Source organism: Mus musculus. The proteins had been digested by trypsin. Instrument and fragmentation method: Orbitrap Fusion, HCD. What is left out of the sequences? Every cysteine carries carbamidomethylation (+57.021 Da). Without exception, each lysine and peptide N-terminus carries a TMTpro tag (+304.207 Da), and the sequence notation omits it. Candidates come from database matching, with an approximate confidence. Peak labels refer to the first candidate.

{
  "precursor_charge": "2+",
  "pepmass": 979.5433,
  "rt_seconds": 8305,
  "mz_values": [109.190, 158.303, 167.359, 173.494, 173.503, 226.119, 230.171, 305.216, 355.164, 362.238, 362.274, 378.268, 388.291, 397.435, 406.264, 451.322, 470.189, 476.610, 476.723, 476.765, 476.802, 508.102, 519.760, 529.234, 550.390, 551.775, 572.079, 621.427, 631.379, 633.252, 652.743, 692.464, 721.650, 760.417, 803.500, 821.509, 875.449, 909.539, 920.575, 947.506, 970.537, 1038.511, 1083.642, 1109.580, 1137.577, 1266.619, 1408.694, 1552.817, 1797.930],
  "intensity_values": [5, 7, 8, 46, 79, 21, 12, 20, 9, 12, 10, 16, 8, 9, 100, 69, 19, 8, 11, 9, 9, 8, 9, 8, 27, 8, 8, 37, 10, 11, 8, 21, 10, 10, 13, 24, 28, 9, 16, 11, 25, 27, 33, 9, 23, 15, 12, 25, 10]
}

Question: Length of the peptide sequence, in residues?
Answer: Residues: 12.

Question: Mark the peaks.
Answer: y1+ at 451.322; y2+ at 550.390; y3+ at 621.427; y4+ at 692.464; y5+ at 821.509; y6+ at 920.575; y7+ at 1083.642; y11+ at 1552.817; b1+ at 406.264; b3+ at 631.379; b4+ at 760.417; b5+ at 875.449; b6+ at 1038.511; b7+ at 1137.577; b8+ at 1266.619; b10+ at 1408.694; y5-H2O+ at 803.500; a1+ at 378.268; a7+ at 1109.580; parent-H2O++ at 970.537; internal PQ at 226.119; internal PQE at 355.164; internal PQED at 470.189; internal PQEDY at 633.252; tag ion at 305.216

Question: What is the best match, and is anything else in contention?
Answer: TPQEDYVEAAVK
Probability: 99%

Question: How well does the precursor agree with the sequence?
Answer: Calculated m/z 979.5400 implies an error of +3.4 ppm.

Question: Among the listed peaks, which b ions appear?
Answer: b1, b3, b4, b5, b6, b7, b8 and b10.

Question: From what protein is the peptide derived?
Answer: Pre-mRNA-splicing factor ATP-dependent RNA helicase PRP16 (Dhx38, Q80X98), residues 719 to 730; it is shared, with other genes numbering 1.